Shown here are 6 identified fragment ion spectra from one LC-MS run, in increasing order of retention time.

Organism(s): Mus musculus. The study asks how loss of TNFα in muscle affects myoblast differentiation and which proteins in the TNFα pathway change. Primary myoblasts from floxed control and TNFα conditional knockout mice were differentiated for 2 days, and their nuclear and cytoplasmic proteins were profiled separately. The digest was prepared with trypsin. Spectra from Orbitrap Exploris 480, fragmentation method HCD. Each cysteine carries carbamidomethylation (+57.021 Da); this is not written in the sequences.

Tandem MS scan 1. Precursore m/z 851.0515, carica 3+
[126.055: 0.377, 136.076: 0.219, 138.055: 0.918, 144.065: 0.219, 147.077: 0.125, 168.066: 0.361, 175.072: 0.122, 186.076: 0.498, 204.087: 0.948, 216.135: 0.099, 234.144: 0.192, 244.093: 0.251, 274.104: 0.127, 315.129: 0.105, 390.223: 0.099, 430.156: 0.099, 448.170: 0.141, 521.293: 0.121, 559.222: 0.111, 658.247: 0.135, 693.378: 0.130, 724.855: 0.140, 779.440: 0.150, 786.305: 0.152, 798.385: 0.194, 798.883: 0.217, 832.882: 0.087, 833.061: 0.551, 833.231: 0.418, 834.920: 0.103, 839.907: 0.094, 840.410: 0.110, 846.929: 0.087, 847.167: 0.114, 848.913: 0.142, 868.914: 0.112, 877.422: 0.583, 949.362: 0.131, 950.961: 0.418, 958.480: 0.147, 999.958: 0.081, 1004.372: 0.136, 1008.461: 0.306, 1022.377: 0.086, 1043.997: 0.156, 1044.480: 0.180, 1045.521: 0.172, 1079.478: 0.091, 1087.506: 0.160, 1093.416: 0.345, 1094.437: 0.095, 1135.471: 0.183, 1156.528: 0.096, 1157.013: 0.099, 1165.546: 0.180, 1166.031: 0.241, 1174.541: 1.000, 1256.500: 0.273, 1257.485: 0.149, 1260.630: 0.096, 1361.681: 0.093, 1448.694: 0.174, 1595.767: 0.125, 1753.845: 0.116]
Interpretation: SSSADFGTFSTSQSHQTASTVSK with O-linked sugar of composition HexNAc1 (+203.079 Da) (unlocalised) (90%)
Annotated peaks: Y0²⁺ (1174.541) | HexNAc (204.087) | HexNAc fragment (138.055) | y17²⁺ (877.422) | HexNAc-H2O (186.076) | y18²⁺ (950.961) | HexNAc-2H2O (168.066) | y19²⁺ (1008.461) | b3-H2O (244.093) | HexNAc fragment (144.065) | y15²⁺ M+1 (798.883) | y15²⁺ (798.385) | y2 (234.144) | y14 (1448.694) | y10 (1045.521) | y21²⁺ (1087.506) | y20²⁺ (1043.997) | y9 (958.480) | y16²⁺ (848.913) | b5 (448.170) | y14²⁺ (724.855) | y7 (693.378) | int SAD (274.104) | a2 (147.077) | y15 (1595.767) | b2 (175.072) | y5 (521.293) | y17 (1753.845) | y17-NH3²⁺ (868.914) | y16-NH3²⁺ (840.410) | b4-H2O (315.129) | b5-H2O (430.156) | y2-H2O (216.135) | y12 (1260.630) | y16-H2O²⁺ (839.907) | y13 (1361.681) | y19-NH3²⁺ (999.958)

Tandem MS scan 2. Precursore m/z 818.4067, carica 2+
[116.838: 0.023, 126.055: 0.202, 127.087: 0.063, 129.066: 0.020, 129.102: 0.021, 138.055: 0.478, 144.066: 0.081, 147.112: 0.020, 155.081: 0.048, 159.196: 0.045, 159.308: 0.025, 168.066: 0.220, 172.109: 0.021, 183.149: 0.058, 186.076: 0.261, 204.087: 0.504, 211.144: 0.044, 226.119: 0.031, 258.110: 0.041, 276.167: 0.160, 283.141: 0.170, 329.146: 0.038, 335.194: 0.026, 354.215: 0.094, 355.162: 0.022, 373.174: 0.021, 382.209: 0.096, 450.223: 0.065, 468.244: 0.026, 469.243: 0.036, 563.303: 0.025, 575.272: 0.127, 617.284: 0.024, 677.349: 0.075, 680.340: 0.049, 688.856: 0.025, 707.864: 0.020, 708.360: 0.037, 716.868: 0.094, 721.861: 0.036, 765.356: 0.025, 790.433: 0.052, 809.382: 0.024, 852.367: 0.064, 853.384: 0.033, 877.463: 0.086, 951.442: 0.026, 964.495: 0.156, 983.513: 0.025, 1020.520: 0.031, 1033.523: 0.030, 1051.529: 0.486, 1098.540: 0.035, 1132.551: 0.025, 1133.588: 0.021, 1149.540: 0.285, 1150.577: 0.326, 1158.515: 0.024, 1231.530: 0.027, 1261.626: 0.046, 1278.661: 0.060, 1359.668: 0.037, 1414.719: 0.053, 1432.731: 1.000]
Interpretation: GPQVSSSLNLDTSK and O-linked sugar of composition HexNAc1 (+203.079 Da), position not fixed by the fragments (90%)
Annotated peaks: Y0 (1432.731) | HexNAc (204.087) | y10 (1051.529) | HexNAc fragment (138.055) | y11 (1150.577) | HexNAc-H2O (186.076) | HexNAc-2H2O (168.066) | b3 (283.141) | y9 (964.495) | b4 (382.209) | a4 (354.215) | Y0²⁺ (716.868) | y8 (877.463) | HexNAc fragment (144.066) | y6 (677.349) | y4 (450.223) | a2 (127.087) | y12 (1278.661) | y7 (790.433) | b2 (155.081) | y12-NH3 (1261.626) | b5 (469.243) | b11 (1098.540) | int PQ (226.119) | y10-H2O (1033.523) | y3 (335.194) | b10 (983.513) | y5 (563.303) | y11-NH3 (1133.588) | y1-H2O (129.102) | y1 (147.112)

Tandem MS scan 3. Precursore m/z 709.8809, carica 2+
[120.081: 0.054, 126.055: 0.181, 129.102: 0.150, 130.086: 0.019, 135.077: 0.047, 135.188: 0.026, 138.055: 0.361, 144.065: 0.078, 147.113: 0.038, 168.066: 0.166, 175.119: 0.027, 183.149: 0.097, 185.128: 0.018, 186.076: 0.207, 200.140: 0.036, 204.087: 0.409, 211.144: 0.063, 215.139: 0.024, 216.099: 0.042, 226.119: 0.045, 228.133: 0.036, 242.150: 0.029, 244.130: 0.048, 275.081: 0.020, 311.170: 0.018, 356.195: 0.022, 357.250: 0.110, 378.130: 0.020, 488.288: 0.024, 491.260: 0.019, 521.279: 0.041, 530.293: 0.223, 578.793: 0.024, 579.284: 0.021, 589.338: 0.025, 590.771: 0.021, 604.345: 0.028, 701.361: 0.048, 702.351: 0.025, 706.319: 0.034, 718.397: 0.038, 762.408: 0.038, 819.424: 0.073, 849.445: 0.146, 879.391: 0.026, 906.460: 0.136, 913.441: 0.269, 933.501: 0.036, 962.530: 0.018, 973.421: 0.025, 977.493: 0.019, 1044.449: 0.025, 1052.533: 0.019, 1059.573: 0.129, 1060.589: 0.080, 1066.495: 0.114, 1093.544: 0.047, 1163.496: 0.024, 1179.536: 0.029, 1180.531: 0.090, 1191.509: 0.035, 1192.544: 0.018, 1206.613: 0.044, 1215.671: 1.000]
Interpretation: GVPISSALTQSR with O-linked sugar of composition HexNAc1 (+203.079 Da); the site is not settled (90%)
Annotated peaks: Y0 (1215.671) | HexNAc (204.087) | HexNAc fragment (138.055) | y10²⁺ (530.293) | HexNAc-H2O (186.076) | HexNAc-2H2O (168.066) | a2 (129.102) | y8 (849.445) | y10 (1059.573) | int PI-CO (183.149) | HexNAc fragment (144.065) | int PI (211.144) | int QS (216.099) | y10-H2O²⁺ (521.279) | y7 (762.408) | y5 (604.345) | y1 (175.119) | int LT (215.139) | y4 (491.260) | int AL (185.128) | y9 (962.530)

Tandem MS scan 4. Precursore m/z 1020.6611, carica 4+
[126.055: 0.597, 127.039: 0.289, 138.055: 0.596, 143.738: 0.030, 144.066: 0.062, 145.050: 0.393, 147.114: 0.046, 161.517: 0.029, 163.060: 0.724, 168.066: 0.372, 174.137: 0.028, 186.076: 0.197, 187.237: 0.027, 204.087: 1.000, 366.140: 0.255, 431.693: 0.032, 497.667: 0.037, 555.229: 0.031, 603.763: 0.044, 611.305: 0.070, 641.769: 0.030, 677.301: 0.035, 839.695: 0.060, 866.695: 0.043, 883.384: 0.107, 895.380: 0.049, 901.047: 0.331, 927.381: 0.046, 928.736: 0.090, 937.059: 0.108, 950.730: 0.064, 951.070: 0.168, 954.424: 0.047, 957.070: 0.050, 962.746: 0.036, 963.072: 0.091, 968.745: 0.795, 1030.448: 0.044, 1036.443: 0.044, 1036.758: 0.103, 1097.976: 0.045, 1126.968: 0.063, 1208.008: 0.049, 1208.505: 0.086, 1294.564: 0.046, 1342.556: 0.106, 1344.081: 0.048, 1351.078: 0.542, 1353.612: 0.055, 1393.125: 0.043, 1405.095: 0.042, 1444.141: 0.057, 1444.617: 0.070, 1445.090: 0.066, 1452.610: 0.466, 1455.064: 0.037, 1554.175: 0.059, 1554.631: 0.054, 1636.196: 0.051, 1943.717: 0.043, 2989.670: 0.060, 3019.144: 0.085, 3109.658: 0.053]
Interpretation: N(+1378.48)ATYGHYEPGEEFHDVEDAETYK (90%)
Chemical formula: C171H247N31O84 | Precursor mass error: +3.5 ppm | Explained intensity: 56%
Annotated peaks: HexNAc (204.087) | Y1³⁺ (968.745) | HexNAc fragment (138.055) | Y0²⁺ (1351.078) | Y1²⁺ (1452.610) | HexNAc-2H2O (168.066) | Y0³⁺ (901.047) | HexHexNAc (366.140) | HexNAc-H2O (186.076) | y15²⁺ (883.384) | y20²⁺ M+1 (1208.505) | y5 (611.305) | HexNAc fragment (144.066) | Y2²⁺ (1554.175) | y11 (1353.612) | y20²⁺ (1208.008) | y8 (954.424) | y1 (147.114) | y18²⁺ (1097.976) | y10²⁺ (603.763) | Y2³⁺ (1036.443) | y11²⁺ (677.301)

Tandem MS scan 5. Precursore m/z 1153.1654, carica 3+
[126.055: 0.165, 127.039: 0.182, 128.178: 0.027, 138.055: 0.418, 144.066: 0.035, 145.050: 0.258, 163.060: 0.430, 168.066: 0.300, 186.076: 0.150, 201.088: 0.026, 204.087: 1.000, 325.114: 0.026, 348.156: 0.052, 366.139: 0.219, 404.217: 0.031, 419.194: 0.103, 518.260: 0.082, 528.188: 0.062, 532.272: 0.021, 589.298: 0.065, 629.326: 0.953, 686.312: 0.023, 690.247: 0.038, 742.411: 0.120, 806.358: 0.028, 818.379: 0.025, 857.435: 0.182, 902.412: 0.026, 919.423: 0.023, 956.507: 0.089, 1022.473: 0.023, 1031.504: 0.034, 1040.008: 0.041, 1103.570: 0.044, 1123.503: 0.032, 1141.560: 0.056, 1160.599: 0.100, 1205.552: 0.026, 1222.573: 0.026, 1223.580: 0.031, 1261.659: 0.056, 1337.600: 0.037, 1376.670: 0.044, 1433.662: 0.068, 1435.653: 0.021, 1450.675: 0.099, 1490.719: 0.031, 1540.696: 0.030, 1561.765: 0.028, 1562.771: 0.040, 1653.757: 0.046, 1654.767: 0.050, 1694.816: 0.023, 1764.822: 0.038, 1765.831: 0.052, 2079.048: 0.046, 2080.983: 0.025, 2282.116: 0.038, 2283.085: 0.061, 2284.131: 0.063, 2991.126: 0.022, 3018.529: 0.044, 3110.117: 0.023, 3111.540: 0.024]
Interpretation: AEFAVAN(+1378.48)DTGFVDIPQQEK (90%)
Chemical formula: C144H225N25O72 | Precursor mass error: +0.9 ppm | Explained intensity: 72%
Annotated peaks: HexNAc (204.087) | y5 (629.326) | HexNAc fragment (138.055) | HexNAc-2H2O (168.066) | HexHexNAc (366.139) | y7 (857.435) | HexNAc-H2O (186.076) | y6 (742.411) | b4 (419.194) | y10 (1160.599) | b14 (1450.675) | y8 (956.507) | b5 (518.260) | b14-NH3 (1433.662) | b6 (589.298) | Hex2HexNAc (528.188) | y11 (1261.659) | Y1²⁺ (1141.560) | b3 (348.156) | y9 (1103.570) | y12 (1376.670) | Y0²⁺ (1040.008) | y14 M+1 (1562.771) | b13 (1337.600) | HexNAc fragment (144.066) | b11 (1123.503) | y13 (1490.719) | b12 M+1 (1223.580) | y3 (404.217) | y14 (1561.765) | b2 (201.088) | b12-NH3 (1205.552) | b12 (1222.573) | b8 (818.379) | b7-NH3 (686.312) | b9 (919.423) | y4 (532.272)

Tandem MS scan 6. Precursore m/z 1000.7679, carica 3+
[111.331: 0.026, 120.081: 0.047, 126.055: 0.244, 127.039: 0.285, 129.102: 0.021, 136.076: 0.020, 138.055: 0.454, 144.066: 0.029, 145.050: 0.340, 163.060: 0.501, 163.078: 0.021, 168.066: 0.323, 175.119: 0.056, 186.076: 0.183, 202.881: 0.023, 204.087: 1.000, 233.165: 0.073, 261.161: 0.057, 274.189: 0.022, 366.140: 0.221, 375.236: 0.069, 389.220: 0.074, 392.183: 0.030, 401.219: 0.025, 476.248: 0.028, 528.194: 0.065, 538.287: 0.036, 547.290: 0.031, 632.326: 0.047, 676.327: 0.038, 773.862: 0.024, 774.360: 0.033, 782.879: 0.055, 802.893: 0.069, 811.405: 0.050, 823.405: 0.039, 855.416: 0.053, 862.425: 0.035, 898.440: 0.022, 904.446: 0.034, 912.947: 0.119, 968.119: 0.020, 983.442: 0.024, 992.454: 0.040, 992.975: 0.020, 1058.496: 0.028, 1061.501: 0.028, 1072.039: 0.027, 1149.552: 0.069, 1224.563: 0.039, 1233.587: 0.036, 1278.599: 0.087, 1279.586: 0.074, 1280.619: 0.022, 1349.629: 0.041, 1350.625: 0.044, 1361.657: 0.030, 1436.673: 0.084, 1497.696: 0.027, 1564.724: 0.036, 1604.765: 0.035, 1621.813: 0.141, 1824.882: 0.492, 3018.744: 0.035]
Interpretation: FLQSAEFFN(+1378.48)YTVR (90%)
Chemical formula: C129H194N20O61 | Precursor mass error: +4.2 ppm | Explained intensity: 58%
Annotated peaks: HexNAc (204.087) | Y1 (1824.882) | HexNAc fragment (138.055) | HexNAc-2H2O (168.066) | HexHexNAc (366.140) | HexNAc-H2O (186.076) | Y0 (1621.813) | Y1²⁺ (912.947) | b3 (389.220) | a2 (233.165) | y3 (375.236) | Hex2HexNAc (528.194) | b2 (261.161) | y1 (175.119) | Y0²⁺ (811.405) | F immonium (120.081) | b7 (823.405) | b6 (676.327) | y10 (1233.587) | b5 (547.290) | y11 (1361.657) | HexNAc fragment (144.066) | y8-NH3 (1058.496) | b4 (476.248) | y2 (274.189) | Y immonium (136.076)